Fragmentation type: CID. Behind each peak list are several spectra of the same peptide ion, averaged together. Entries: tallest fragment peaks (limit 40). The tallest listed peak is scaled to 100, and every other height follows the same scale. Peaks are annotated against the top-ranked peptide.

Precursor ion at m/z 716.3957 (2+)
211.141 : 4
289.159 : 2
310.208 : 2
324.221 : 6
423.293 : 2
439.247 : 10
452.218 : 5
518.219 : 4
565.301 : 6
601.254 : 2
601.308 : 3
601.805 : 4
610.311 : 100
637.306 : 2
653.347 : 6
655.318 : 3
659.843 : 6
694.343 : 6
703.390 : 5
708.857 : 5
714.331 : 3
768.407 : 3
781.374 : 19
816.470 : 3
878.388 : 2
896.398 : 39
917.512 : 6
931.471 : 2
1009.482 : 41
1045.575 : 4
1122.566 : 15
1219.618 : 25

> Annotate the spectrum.
y2 +NR = 289.159; y3 +Y = 452.218; y4 +L = 565.301; y5 +E = 694.343; y6 +S = 781.374; y7 +D = 896.398; y8 +I = 1009.482; y9 +L = 1122.566; y10 +P = 1219.618; y10^2 = 610.311; y11^2 +V = 659.843; b3 +IVP = 310.208; b4 +L = 423.293; y7-H2O = 878.388; y10-H2O^2 = 601.308; internal PL = 211.141; internal PLI = 324.221; internal PLID = 439.247; internal PLIDSE = 655.318

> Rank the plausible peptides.
IVPLIDSELYNR, near certain, 99%